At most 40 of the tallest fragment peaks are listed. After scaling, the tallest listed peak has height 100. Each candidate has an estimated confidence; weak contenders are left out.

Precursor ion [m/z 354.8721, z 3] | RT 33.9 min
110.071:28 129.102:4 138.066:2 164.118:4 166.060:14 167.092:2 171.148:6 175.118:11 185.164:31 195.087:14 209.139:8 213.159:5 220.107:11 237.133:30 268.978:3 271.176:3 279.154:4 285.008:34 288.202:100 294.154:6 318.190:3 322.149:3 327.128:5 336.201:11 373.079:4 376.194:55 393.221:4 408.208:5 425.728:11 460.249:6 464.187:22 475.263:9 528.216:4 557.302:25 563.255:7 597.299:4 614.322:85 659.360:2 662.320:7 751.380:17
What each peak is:
- 288.202: y2
- 614.322: y6
- 376.194: y7++
- 185.164: a2
- 237.133: internal VH
- 110.071: imm. H
- 557.302: y5
- 751.380: y7
- 195.087: internal HG
- 336.201: internal VVH
- 175.118: y1
- 425.728: y8++
- 475.263: y9++
- 209.139: internal VH-CO
- 294.154: internal VHG
- 460.249: y4
- 327.128: internal GPGD
- 213.159: b2
- 393.221: internal VVHG
- 597.299: y6-NH3
- 279.154: y5++
- 271.176: y2-NH3
- 167.092: internal HG-CO
Candidate sequences:
1. LVVHGPGDLR, 0.99
Modifications: none
Calculated mass: 1061.5982 Da
Precursor error: -3.5 ppm
Intensity explained: 78%
Protein: Sorbitol dehydrogenase (SORD, Q00796)
Position in protein: 12-21
Taxon: Homo sapiens
Stretches of unproven order: G7-D8

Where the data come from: Source species: Homo sapiens. Method used for fragmentation: HCD.